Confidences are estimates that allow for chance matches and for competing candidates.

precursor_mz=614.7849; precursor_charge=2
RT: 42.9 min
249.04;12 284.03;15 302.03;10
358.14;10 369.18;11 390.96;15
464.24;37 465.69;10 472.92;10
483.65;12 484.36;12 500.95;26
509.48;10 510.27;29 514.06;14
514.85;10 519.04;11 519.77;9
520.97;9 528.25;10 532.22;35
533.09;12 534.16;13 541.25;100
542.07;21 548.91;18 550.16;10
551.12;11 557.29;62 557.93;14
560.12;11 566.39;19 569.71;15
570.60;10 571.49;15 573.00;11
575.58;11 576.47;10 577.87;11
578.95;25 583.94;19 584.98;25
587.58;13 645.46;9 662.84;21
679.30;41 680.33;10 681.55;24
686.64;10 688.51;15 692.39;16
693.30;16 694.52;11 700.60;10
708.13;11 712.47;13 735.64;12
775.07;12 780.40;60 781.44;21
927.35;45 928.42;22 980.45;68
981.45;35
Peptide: DSVFSRC[+57.0215]KTE - 0.99
PTMs: carbamidomethylation on C7
Elemental formula: C50H81N15O19S
Monoisotopic mass: 1227.5554 Da
Precursor mass error: -0.1 ppm
Intensity explained: 41%
Backbone bonds with an ion: 7 of 9
Taxon: Schizosaccharomyces pombe
Precursor neutral mass: 1227.555 Da
Stretches of unproven order: S2-V3, C7-K8
Fragment ions:
y2	249.04
b3-H2O	284.03
b3	302.03
y7^2	464.24
b9^2	541.25
y9^2	557.29
b6	692.39
y5	693.30
y6	780.40
y6 isotope	781.44
y7	927.35
y7 isotope	928.42
b8	980.45
b8 isotope	981.45

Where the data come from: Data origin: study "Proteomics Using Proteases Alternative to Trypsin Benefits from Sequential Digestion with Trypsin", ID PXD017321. In terms of species, the sample is from Schizosaccharomyces pombe OY26. Experimental condition: strain: oy26; material: whole cell lysate; extract: in-gel digest with AspN. The digesting enzyme was Asp-N. For these measurements the instrument was LTQ Orbitrap Elite and fragmentation was done by CID. Fragment m/z values are accurate only to about 0.5.